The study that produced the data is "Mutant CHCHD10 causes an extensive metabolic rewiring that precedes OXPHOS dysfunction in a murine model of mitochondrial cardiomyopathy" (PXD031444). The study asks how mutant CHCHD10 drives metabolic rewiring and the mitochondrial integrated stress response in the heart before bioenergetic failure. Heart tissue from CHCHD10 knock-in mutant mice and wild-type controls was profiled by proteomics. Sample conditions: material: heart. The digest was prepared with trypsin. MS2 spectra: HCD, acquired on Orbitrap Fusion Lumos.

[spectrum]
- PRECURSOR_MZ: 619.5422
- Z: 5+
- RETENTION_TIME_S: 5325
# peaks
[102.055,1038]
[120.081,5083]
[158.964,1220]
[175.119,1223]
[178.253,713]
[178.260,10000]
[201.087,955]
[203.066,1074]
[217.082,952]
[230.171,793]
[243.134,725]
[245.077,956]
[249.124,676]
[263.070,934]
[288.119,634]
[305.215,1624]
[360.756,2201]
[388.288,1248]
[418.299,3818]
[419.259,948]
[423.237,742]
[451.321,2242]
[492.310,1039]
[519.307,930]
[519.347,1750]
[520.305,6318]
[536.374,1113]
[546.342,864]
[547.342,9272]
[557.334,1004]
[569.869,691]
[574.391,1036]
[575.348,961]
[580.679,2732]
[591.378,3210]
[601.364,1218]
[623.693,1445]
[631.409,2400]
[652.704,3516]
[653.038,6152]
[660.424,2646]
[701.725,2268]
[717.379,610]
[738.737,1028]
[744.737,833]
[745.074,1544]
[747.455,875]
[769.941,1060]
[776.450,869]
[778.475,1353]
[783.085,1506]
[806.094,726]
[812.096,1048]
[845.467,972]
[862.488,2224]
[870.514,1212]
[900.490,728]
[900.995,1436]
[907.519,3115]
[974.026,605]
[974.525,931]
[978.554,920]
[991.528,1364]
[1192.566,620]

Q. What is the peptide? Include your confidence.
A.
* [TMTpro]-LEISDEFSEAIGALRGHEDK[TMTpro]IR [99%]

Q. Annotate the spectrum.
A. 102.055 is imm E, 120.081 is imm F, 175.119 is y1, 201.087 is int EA, 203.066 is int SD, 217.082 is int SE, 243.134 is int EI, 245.077 is int DE, 288.119 is int SEA, 305.215 is tag ion, 360.756 is y3++, 418.299 is b1, 519.307 is y11+++, 519.347 is a2, 547.342 is b2, 580.679 is y13+++, 623.693 is y14+++, 652.704 is y15+++, 653.038 is y15+++ M+1, 660.424 is b3, 701.725 is y16+++, 744.737 is y17+++, 745.074 is y17+++ M+1, 747.455 is b4, 769.941 is y11-NH3++, 783.085 is y18+++, 812.096 is y19+++, 862.488 is b5, 870.514 is y13++, 978.554 is y15++, 991.528 is b6
Likely co-fragmented peptide: [TMTpro]-VGLGFELEA [z=2] - 574.391 is b3, 631.409 is b4, 778.475 is b5, 907.519 is b6